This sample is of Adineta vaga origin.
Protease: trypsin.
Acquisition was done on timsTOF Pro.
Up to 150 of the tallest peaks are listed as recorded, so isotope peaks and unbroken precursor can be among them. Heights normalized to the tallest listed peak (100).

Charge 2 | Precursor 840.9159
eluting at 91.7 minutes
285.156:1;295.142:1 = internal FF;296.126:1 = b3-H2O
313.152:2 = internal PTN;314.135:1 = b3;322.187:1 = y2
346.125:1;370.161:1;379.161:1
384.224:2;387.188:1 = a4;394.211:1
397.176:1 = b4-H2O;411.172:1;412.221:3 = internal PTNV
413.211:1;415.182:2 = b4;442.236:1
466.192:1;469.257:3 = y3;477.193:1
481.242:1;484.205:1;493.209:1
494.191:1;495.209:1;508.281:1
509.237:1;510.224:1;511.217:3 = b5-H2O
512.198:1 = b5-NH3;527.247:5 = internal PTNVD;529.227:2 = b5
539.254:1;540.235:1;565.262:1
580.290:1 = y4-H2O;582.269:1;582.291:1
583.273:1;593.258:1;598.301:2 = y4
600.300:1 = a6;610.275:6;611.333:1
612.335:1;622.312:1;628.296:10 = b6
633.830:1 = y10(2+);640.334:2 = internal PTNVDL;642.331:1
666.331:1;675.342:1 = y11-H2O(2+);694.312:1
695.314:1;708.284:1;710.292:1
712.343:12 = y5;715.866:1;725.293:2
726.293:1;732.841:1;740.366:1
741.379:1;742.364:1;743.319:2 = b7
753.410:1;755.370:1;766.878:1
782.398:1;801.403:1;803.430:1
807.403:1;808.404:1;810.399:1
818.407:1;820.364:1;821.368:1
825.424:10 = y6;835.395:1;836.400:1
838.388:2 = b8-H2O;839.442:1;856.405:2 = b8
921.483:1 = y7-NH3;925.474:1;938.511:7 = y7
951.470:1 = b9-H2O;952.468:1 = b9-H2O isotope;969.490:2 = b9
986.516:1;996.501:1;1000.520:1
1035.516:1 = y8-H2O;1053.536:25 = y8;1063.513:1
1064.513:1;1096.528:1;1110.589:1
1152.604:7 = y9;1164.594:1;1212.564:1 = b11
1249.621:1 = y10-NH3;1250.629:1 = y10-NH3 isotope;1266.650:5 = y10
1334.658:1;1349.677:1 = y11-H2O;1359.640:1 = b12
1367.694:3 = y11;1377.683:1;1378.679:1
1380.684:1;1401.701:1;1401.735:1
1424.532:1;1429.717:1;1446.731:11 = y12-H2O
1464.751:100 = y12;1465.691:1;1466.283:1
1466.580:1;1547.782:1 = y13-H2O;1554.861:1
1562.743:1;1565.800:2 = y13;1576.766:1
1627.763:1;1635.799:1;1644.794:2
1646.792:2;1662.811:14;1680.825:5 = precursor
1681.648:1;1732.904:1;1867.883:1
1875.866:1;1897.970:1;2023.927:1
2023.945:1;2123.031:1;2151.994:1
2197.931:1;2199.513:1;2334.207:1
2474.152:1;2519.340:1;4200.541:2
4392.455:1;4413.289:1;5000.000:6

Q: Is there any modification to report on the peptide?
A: Negative.

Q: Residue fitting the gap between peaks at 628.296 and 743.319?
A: gap=115.023; residue=aspartate (D); residue mass=115.027

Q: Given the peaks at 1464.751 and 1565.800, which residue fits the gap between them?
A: The spacing comes out at 101.049. That corresponds to threonine (T), residue mass 101.048.

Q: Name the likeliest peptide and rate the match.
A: DTPTNVDLLNEFFR [99%]